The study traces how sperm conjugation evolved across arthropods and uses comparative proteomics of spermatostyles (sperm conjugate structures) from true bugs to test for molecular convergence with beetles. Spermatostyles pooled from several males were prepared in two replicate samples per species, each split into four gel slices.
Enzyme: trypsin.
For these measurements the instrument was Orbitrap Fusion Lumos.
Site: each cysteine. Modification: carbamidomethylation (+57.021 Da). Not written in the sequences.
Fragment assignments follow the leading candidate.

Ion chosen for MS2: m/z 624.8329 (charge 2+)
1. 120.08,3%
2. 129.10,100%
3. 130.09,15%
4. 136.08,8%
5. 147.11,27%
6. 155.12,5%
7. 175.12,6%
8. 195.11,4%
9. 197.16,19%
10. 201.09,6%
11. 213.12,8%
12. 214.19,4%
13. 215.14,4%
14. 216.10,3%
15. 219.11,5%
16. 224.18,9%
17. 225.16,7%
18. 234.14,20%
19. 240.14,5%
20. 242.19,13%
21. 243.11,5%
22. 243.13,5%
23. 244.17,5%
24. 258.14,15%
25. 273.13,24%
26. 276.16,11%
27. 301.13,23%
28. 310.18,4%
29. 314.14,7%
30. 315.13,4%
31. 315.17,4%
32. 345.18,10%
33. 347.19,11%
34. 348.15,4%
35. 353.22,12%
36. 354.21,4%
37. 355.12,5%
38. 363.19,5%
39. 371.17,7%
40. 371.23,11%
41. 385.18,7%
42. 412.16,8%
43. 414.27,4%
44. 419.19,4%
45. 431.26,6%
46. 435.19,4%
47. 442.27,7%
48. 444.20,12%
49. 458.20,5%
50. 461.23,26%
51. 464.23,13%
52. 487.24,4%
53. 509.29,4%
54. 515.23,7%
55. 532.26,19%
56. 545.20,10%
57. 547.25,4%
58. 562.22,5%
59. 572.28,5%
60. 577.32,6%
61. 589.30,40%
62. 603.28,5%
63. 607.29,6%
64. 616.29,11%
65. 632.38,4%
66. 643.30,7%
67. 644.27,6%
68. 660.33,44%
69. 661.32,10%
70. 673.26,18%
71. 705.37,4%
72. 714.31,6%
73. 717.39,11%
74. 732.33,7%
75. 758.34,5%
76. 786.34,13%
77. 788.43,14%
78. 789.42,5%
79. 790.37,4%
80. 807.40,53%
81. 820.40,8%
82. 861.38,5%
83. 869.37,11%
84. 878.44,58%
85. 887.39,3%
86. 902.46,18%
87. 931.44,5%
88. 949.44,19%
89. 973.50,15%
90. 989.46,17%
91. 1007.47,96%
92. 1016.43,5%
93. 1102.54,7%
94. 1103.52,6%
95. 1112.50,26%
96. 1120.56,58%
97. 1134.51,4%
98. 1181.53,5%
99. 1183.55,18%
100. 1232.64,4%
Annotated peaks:
m/z 147.11: y1
m/z 276.16: y2
m/z 347.19: y3
m/z 461.23: y4
m/z 532.26: y5
m/z 589.30: y6
m/z 660.33: y7
m/z 807.40: y8
m/z 878.44: y9
m/z 1007.47: y10
m/z 1120.56: y11
m/z 242.19: b2
m/z 371.23: b3
m/z 442.27: b4
m/z 717.39: b7
m/z 788.43: b8
m/z 902.46: b9
m/z 973.50: b10
m/z 1102.54: b11
m/z 129.10: y1-H2O
m/z 130.09: y1-NH3
m/z 258.14: y2-H2O
m/z 444.20: y4-NH3
m/z 643.30: y7-NH3
m/z 790.37: y8-NH3
m/z 989.46: y10-H2O
m/z 1103.52: y11-NH3
m/z 224.18: b2-H2O
m/z 225.16: b2-NH3
m/z 353.22: b3-H2O
m/z 354.21: b3-NH3
m/z 214.19: a2
m/z 414.27: a4
m/z 201.09: internal-EA
m/z 215.14: internal-LE-CO
m/z 219.11: internal-AF
m/z 243.11: internal-GAN
m/z 243.13: internal-LE
m/z 314.14: internal-AGAN
m/z 315.13: internal-NAE
m/z 348.15: internal-EAF
m/z 419.19: internal-EAFA
m/z 120.08: imm. F
Peptide call: KLEAFAGANAEK
P(correct): 99%
Modified residues: none
Calculated mass: 1247.6510 Da
Error: +0.2 ppm
Matched intensity: 63%
Bond coverage: 11 of 11
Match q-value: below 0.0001
Measured neutral mass: 1247.651 Da
Order not fixed by the main ion series: none
Looks chimeric with: HYEDQLTESK (2+, m/z 625.29): y2 234.14, b2 301.13, y3 363.19, y4 464.23, b4 545.20, y5 577.32, b5 673.26, y6 705.37, b6 786.34, y7 820.40, b7 887.39, y8 949.44, b8 1016.43, y9 1112.50